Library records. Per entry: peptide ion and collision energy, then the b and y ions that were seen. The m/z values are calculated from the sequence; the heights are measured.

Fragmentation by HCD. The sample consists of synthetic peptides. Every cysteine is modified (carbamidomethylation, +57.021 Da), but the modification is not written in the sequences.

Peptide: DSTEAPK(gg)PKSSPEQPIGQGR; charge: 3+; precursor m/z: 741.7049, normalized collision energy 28
203.07, 40 b2; 232.14, 10 y2; 304.11, 30 b3; 314.18, 80 y6^2; 417.22, 60 y4; 433.16, 100 b4; 491.26, 80 y9^2; 504.19, 100 b5; 530.30, 30 y5; 534.77, 10 b9^2;
627.36, 370 y6; 642.34, 20 y12^2; 690.87, 180 y13^2; 755.42, 60 y7; 798.88, 20 b14^2; 811.93, 60 y14^2; 843.38, 30 b7; 860.46, 999 y15^2; 884.46, 20 y8; 895.98, 360 y16^2;
960.50, 130 y17^2; 981.51, 60 y9; 1011.02, 50 y18^2; 1068.53, 20 b9; 1155.56, 30 b10; 1242.60, 30 b11; 1380.72, 90 y13; 1596.75, 10 b14

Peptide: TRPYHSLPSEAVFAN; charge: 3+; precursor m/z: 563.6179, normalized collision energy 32
133.06, 350 y1; 204.10, 130 y2; 258.16, 20 b2; 351.17, 30 y3; 371.69, 20 b6^2; 428.23, 50 b7^2; 476.75, 20 b8^2; 520.27, 40 b9^2; 584.79, 320 b10^2; 620.31, 999 b11^2;
655.33, 30 b5; 669.84, 230 b12^2; 742.36, 20 b6; 743.38, 30 b13^2; 855.45, 220 b7; 1239.61, 50 b11; 1338.68, 30 b12

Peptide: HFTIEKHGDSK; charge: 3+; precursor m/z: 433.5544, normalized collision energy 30
147.11, 280 y1; 234.14, 999 y2; 272.13, 220 y5^2; 285.13, 679 b2; 336.18, 80 y6^2; 386.18, 170 b3; 406.19, 220 y4; 457.24, 40 y8^2; 475.75, 30 b8^2; 499.27, 90 b4;
507.76, 110 y9^2; 533.26, 410 b9^2; 543.25, 420 y5; 576.78, 40 b10^2; 581.30, 120 y10^2; 628.31, 130 b5; 671.35, 100 y6; 756.40, 70 b6; 800.39, 140 y7; 913.47, 60 y8

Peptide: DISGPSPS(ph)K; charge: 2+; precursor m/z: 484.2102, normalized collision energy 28
147.11, 60 y1; 229.12, 450 b2; 298.13, 40 y5^2; 316.15, 80 b3; 370.15, 20 y7^2; 373.17, 20 b4; 411.16, 80 y3; 595.25, 120 y5; 652.27, 190 y6; 739.30, 999 y7

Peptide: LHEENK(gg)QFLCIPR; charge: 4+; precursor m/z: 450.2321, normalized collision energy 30
136.59, 30 y2^2; 175.12, 280 y1; 251.15, 240 b2; 272.17, 999 y2; 273.15, 30 y4^2; 329.69, 10 y5^2; 380.19, 90 b3; 385.26, 280 y3; 433.21, 100 b6^2; 497.24, 130 b7^2;
509.24, 70 b4; 545.29, 909 y4; 570.78, 140 b8^2; 623.28, 110 b5; 627.32, 60 b9^2; 658.37, 100 y5; 707.33, 10 b10^2; 805.44, 20 y6; 865.42, 40 b6; 993.47, 40 b7;
1140.54, 10 b8

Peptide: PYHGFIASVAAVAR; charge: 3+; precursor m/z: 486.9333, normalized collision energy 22
175.12, 20 y1; 208.63, 10 y4^2; 244.15, 80 y5^2; 246.16, 50 y2; 293.69, 50 y6^2; 301.64, 20 b5^2; 337.20, 30 y7^2; 345.22, 190 y3; 358.18, 70 b6^2; 393.70, 110 b7^2;
398.18, 10 b3; 416.26, 460 y4; 437.22, 180 b8^2; 486.75, 100 b9^2; 487.30, 999 y5; 522.27, 110 b10^2; 557.79, 20 b11^2; 586.37, 120 y6; 599.84, 10 y12^2; 602.27, 90 b5;
673.40, 200 y7; 715.36, 100 b6; 744.44, 80 y8; 786.39, 140 b7; 873.43, 250 b8; 972.49, 60 b9; 1043.53, 10 b10; 1114.57, 10 b11

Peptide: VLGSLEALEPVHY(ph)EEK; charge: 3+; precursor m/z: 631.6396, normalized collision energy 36
147.11, 200 y1; 213.16, 320 b2; 270.18, 50 b3; 276.16, 80 y2; 357.21, 20 b4; 393.15, 20 y5^2; 491.21, 190 y7^2; 555.73, 30 y8^2; 612.27, 60 y9^2; 647.79, 100 y10^2;
648.23, 180 y4; 712.31, 20 y11^2; 768.85, 20 y12^2; 785.29, 390 y5; 840.88, 60 y14^2; 884.35, 70 y6; 981.41, 999 y7; 1110.45, 110 y8; 1223.53, 170 y9; 1294.57, 180 y10;
1423.61, 20 y11

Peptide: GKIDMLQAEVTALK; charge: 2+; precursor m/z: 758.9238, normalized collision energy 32
147.11, 270 y1; 186.12, 999 b2; 260.20, 240 y2; 299.21, 440 b3; 331.23, 180 y3; 414.23, 350 b4; 430.25, 40 y8^2; 432.28, 390 y4; 531.35, 190 y5; 545.28, 240 b5;
593.81, 40 b11^2; 629.33, 20 b12^2; 658.36, 240 b6; 660.39, 180 y6; 730.41, 100 y13^2; 731.43, 509 y7; 786.42, 100 b7; 857.45, 80 b8; 859.49, 609 y8; 972.57, 589 y9;
986.50, 150 b9; 1085.57, 100 b10; 1103.61, 400 y10; 1186.61, 60 b11; 1218.64, 849 y11; 1257.65, 120 b12; 1331.72, 450 y12; 1370.73, 50 b13

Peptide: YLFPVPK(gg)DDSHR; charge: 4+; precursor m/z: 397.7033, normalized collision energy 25
175.12, 40 y1; 200.11, 30 y3^2; 277.15, 100 b2; 323.49, 100 y7^3; 388.86, 30 y9^3; 399.21, 40 y3; 424.22, 110 b3; 436.20, 40 y6^2; 437.89, 20 y10^3; 484.73, 999 y7^2;
514.24, 20 y4; 521.28, 110 b4; 534.27, 20 y8^2; 582.79, 30 y9^2; 629.26, 60 y5; 871.40, 30 y6; 968.45, 10 y7

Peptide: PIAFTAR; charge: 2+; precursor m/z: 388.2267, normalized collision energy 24
175.12, 40 y1; 211.14, 200 b2; 282.18, 50 b3; 339.70, 10 y6^2; 347.20, 30 y3; 494.27, 150 y4; 565.31, 999 y5; 678.39, 310 y6

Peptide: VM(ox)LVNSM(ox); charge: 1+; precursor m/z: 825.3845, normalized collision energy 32
166.05, 120 y1; 247.11, 719 b2; 253.09, 210 y2; 360.20, 999 b3; 367.13, 200 y3; 459.26, 160 b4; 466.20, 50 y4; 573.31, 30 b5; 579.28, 40 y5